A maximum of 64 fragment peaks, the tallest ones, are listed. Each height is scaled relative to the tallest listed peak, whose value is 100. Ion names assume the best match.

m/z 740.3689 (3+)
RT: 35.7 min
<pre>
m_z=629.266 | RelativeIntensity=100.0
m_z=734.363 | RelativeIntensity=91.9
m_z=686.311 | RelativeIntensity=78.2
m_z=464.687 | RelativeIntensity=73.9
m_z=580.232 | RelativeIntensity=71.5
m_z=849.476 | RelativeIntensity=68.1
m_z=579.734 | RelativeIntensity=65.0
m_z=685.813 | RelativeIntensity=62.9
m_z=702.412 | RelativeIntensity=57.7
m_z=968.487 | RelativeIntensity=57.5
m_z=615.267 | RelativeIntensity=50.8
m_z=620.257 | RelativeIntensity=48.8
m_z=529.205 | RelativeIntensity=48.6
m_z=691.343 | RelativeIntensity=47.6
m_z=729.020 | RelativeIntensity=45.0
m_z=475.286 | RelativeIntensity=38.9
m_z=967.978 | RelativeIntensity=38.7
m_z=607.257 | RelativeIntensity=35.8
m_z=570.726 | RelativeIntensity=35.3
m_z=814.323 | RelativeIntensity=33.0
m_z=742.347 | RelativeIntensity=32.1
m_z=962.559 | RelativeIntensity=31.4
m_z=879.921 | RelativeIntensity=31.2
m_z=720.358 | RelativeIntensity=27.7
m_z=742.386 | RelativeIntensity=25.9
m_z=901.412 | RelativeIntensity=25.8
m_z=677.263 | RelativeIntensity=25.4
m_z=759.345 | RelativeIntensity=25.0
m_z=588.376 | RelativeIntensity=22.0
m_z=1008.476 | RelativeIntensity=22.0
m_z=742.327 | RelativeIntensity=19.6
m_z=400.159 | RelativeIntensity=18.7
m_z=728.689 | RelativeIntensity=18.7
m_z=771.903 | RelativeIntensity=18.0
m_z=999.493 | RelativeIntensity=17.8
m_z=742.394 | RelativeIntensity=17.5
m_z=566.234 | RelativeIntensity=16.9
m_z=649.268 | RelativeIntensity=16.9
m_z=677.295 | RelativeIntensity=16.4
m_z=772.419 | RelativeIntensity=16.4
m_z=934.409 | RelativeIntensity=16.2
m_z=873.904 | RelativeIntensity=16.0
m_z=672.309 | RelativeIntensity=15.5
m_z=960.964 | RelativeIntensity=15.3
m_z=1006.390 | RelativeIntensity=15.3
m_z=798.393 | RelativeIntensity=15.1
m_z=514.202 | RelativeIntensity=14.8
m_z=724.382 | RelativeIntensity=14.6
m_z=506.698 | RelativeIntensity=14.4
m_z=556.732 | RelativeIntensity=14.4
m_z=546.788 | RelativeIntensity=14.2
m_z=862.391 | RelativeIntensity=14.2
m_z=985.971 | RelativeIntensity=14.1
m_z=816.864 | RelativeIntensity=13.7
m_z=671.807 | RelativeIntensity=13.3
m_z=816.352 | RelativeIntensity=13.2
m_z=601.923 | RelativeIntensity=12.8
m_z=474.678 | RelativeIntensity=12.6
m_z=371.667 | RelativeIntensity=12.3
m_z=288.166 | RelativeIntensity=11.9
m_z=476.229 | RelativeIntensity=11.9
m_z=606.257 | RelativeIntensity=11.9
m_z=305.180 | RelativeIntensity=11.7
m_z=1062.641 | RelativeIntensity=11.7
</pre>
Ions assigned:
- 305.180: y3 +TGK
- 475.286: y5 +GI
- 588.376: y6 +I
- 702.412: y7 +N
- 849.476: y8 +F
- 962.559: y9 +I
- 771.903: y14(2+)
- 967.978: y17(2+) +DNY
- 691.343: y18(3+) +H
- 400.159: b3 +FHD
- 514.202: b4 +N
- 677.263: b5 +Y
- 814.323: b6 +H
- 464.687: b7(2+) +N
- 529.205: b8(2+) +E
- 579.734: b9(2+) +T
- 629.266: b10(2+) +V
- 685.813: b11(2+) +I
- 759.345: b12(2+) +F
- 816.352: b13(2+) +N
- 901.412: b15(2+) +IG
- 1008.476: b17(2+) +IT
- 570.726: b9-H2O(2+)
- 620.257: b10-H2O(2+)
- 677.295: b11-NH3(2+)
- 649.268: a5
- 734.363: prec-H2O(3+)
- 580.232: b9(2+) 13C
- 686.311: b11(2+) 13C
- 968.487: y17(2+) 13C
Suggested sequence: FHDNYHNETVIFNIGITGK, 99%
Error: +1.9 ppm | Explained intensity: 66% | Cleavages seen: 17 of 18

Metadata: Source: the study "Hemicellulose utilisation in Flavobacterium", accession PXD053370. Species of origin: Flavobacterium sp. F52. Sample conditions: strain: DSM2064 (UW101); material: whole cells; medium: minimal A medium with xyloglucan. The protease used was trypsin. Instrument for these spectra: Orbitrap Fusion.